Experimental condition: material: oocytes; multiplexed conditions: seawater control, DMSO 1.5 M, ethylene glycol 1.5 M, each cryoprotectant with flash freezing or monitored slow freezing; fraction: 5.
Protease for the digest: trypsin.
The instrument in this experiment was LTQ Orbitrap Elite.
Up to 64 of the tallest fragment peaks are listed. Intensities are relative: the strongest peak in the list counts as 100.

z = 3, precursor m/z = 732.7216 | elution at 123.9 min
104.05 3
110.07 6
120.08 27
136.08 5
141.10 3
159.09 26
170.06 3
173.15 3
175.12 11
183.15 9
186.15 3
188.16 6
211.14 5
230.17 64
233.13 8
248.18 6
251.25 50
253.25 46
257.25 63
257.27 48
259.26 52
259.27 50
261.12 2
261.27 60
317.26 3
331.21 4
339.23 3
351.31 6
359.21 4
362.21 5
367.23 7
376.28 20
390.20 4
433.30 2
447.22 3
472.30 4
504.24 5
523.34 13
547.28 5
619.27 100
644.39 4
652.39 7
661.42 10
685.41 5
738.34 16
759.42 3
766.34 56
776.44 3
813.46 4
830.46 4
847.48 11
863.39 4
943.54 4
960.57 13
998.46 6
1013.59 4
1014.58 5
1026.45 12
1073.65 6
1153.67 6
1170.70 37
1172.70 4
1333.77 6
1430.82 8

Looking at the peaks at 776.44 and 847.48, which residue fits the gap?
Here the gap is 71.04, a match for alanine (A) with its residue mass of 71.04.

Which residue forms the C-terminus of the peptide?
The residue is arginine (R).

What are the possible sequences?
{"(tmt)-C(cam)GGDFPYPIIADK(tmt)ER": "near certain"}

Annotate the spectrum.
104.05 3 ?
110.07 6 ?
120.08 27 immonium F
136.08 5 immonium Y
141.10 3 ?
159.09 26 ?
170.06 3 ?
173.15 3 ?
175.12 11 y1+
183.15 9 ?
186.15 3 ?
188.16 6 ?
211.14 5 ?
230.17 64 tag ion
233.13 8 ?
248.18 6 ?
251.25 50 ?
253.25 46 ?
257.25 63 ?
257.27 48 ?
259.26 52 ?
259.27 50 ?
261.12 2 ?
261.27 60 ?
317.26 3 ?
331.21 4 y3++
339.23 3 ?
351.31 6 ?
359.21 4 ?
362.21 5 a1+
367.23 7 ?
376.28 20 ?
390.20 4 b1+
433.30 2 ?
447.22 3 b2+
472.30 4 ?
504.24 5 b3+
523.34 13 ?
547.28 5 ?
619.27 100 b4+
644.39 4 y3-NH3+
652.39 7 ?
661.42 10 y3+
685.41 5 ?
738.34 16 a5+
759.42 3 y4-NH3+
766.34 56 b5+
776.44 3 y4+
813.46 4 ?
830.46 4 y5-NH3+
847.48 11 y5+
863.39 4 b6+
943.54 4 y6-NH3+
960.57 13 y6+
998.46 6 a7+
1013.59 4 ?
1014.58 5 ?
1026.45 12 b7+
1073.65 6 y7+
1153.67 6 y8-NH3+
1170.70 37 y8+
1172.70 4 ?
1333.77 6 y9+
1430.82 8 y10+

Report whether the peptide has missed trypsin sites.
Missed cleavages: 1; C-terminal to K13.

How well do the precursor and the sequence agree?
The theoretical value, m/z 732.7223, yields a relative error of -1.0 ppm.

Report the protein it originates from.
Peroxiredoxin 6, 1-Cys peroxiredoxin (MGAL_10B004040, A0A8B6FA66), residues 98 to 112.

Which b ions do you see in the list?
b1, b2, b3, b4, b5, b6 and b7.